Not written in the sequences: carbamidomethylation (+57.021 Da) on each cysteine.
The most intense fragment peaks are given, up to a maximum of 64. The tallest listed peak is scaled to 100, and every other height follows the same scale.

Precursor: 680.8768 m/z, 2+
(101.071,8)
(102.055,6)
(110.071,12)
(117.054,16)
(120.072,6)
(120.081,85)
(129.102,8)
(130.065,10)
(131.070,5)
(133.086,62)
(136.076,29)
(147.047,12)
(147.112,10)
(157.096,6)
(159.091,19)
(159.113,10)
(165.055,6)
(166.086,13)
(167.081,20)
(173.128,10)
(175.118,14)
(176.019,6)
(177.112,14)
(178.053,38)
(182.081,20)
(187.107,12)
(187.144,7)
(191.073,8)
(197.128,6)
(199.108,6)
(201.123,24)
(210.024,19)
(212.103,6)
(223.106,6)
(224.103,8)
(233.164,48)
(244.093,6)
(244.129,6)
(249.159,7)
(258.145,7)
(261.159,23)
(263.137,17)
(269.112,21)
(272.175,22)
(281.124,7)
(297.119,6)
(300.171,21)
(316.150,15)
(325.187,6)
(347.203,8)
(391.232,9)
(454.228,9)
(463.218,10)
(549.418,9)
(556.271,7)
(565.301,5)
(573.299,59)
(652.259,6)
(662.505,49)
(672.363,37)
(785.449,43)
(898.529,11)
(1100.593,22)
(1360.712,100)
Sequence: FLSDILVPETAR
ID confidence: near certain, 99%
Runners-up: n/a
PTMs: none
Formula: C62H101N15O19
Theoretical neutral mass: 1359.7398 Da
Mass error: -0.6 ppm
Intensity explained: 34%
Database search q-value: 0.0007
Protein: LanC-like protein 2 (Lancl2, Q9JJK2)
Position in protein: 427-438
Observed mass: 1359.739 Da
Specificity: one end was not made by the enzyme
Assigned peaks: immonium F (120.081), y5 (573.299), a2 (233.164), y7 (785.449), y6 (672.363), b2 (261.159), y10 (1100.593), int. LSD (316.150), y1 (175.118), y8 (898.529), b4 (463.218), y3 (347.203), y5-NH3 (556.271), immonium E (102.055)

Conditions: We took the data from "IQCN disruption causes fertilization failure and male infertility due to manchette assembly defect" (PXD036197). Source species: Mus musculus. Recorded for this sample: strain: C57BL/6J; material: testis; time: 8 weeks of age; extract: calmodulin immunoprecipitation eluate. Protein digestion was performed with trypsin. The mass spectrometer used for acquisition was Q Exactive HF. Multiply charged fragments may be listed at their singly charged m/z, since the data were charge-deconvoluted.